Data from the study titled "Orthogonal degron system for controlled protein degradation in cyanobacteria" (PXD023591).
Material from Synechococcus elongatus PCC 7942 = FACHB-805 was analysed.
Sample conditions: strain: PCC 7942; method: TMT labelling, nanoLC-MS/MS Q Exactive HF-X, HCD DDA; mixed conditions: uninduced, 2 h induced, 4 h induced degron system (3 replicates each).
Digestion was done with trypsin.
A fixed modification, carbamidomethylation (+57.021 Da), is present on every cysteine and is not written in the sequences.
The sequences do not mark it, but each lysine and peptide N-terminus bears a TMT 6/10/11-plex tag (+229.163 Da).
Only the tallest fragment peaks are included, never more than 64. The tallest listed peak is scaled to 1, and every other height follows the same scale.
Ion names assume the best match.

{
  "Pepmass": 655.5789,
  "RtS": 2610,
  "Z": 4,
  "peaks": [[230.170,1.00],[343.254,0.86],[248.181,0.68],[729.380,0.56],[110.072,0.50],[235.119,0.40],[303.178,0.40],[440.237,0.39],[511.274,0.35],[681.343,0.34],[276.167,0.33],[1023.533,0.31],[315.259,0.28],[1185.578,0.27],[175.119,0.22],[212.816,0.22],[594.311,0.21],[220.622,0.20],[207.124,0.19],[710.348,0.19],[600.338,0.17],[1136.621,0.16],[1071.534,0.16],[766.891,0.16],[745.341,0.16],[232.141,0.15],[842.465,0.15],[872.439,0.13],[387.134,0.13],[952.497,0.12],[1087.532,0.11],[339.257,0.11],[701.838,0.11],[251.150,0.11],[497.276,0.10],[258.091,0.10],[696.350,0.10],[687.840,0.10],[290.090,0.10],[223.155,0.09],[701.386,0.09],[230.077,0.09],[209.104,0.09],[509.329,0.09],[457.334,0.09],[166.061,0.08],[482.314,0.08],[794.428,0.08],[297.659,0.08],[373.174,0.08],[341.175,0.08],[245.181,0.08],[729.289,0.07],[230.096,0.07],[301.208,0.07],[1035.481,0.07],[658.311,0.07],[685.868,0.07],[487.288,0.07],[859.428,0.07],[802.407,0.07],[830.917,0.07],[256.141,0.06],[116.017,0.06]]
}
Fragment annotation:
110.072	imm(H)
175.119	y1
207.124	PH-28 internal
209.104	AH internal
220.622	y4(2+)
223.155	HL-28 internal
230.077	ND internal
230.096	PC-28 internal
230.170	cleaved tag
232.141	y2
235.119	PH internal
251.150	HL internal
256.141	y5(2+)
258.091	PC internal
303.178	y3
315.259	a1
341.175	y7-64(2+)
343.254	b1
373.174	y7(2+)
387.134	PCE internal
440.237	y4
511.274	y5
594.311	y6-64
600.338	b3
658.311	y6
681.343	y7-64
701.386	a4
701.838	b10-17(2+)
710.348	b10(2+)
729.289	PCEIND internal
729.380	b4
745.341	y7
766.891	b11(2+)
794.428	y8-64
802.407	b12(2+)
830.917	b13(2+)
842.465	b5
872.439	b14-18(2+)
952.497	y10-64
1023.533	y11-64
1071.534	b7
1087.532	y11
1136.621	y12-64
1185.578	b8
Suggested sequence: IPCEINDNPHLAGTLSM[Oxidation]AHAGR
Probability correct: 99%
Elemental formula: C107[13C]4H180N33[15N]O35S2 | Theoretical neutral mass: 2618.2896 Da | Cleavages seen: 17 of 21 | Protein match: Peptidyl-prolyl cis-trans isomerase (rot, P29820) | Species: Synechococcus elongatus